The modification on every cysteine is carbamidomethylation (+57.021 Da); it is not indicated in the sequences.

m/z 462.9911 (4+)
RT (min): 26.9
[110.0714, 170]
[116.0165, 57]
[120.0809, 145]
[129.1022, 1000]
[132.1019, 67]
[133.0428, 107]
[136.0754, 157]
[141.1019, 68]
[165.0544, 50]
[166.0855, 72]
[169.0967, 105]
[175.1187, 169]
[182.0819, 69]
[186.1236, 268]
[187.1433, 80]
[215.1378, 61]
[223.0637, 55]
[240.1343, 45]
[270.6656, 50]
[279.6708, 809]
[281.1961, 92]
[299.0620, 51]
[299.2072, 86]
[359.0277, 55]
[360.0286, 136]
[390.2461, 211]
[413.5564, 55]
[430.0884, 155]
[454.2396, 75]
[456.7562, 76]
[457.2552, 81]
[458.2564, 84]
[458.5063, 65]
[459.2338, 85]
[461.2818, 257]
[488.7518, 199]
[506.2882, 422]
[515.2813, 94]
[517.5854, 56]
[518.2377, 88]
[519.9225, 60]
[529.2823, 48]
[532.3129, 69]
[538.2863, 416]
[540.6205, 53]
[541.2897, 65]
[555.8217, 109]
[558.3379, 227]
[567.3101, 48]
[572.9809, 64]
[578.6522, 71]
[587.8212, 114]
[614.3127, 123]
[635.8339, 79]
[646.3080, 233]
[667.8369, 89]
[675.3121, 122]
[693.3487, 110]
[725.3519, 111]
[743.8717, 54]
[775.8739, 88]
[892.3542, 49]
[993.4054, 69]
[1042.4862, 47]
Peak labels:
| m/z | ion |
|---|---|
| 175.1187 | y1 +R |
| 390.2461 | y3 +SK |
| 461.2818 | y4 +A |
| 558.3379 | y5 +P |
| 279.6708 | y5(2+) |
| 488.7518 | y8(2+) +M[+15.9949]RD |
| 538.2863 | y9(2+) +V |
| 587.8212 | y10(2+) +V |
| 667.8369 | y11(2+) +C |
| 725.3519 | y12(2+) +D |
| 775.8739 | y13(2+) +T |
| 517.5854 | y13(3+) |
| 186.1236 | b2 +GK |
| 299.2072 | b3 +L |
| 515.2813 | b5 +TD |
| 675.3121 | b6 +C |
| 646.3080 | b11(2+) |
| 270.6656 | y5-H2O(2+) |
| 456.7562 | y8-CH4SO(2+) |
| 506.2882 | y9-CH4SO(2+) |
| 529.2823 | y9-H2O(2+) |
| 555.8217 | y10-CH4SO(2+) |
| 635.8339 | y11-CH4SO(2+) |
| 693.3487 | y12-CH4SO(2+) |
| 743.8717 | y13-CH4SO(2+) |
| 169.0967 | b2-NH3 |
| 281.1961 | b3-H2O |
| 141.1019 | b3-H2O(2+) |
| 187.1433 | int(LT-CO) |
| 215.1378 | int(LT) |
| 518.2377 | int(VM[+15.9949]RD) |
| 133.0428 | C(cam) immonium |
| 457.2552 | y8-CH4SO(2+) M+1 |
Leading candidate: GKLTDCVVM[+15.9949]RDPASKR (confidence 99%)
PTMs: oxidation on M9 | Monoisotopic mass: 1847.9346 Da | Intensity explained: 61% | Protein: Heterogeneous nuclear ribonucleoproteins A2/B1 (HNRNPA2B1, P22626) | Position in protein: 45-60 | Species: Homo sapiens | Neutral mass: 1847.935 Da | Peptide ends: one end was not made by the enzyme | Order taken from the database: G1-K2, M9-D11, S14-K15

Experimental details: Taxon: Homo sapiens. Sample conditions: material: prefrontal cortex, sarkosyl-insoluble filament extract; clinical group: FTLD-TDP type C; extract: sarkosyl-insoluble, chymotrypsin digest; fraction: 4. Digestion enzyme: chymotrypsin. The fragmentation method was HCD, and the measurements were made on Q Exactive Plus.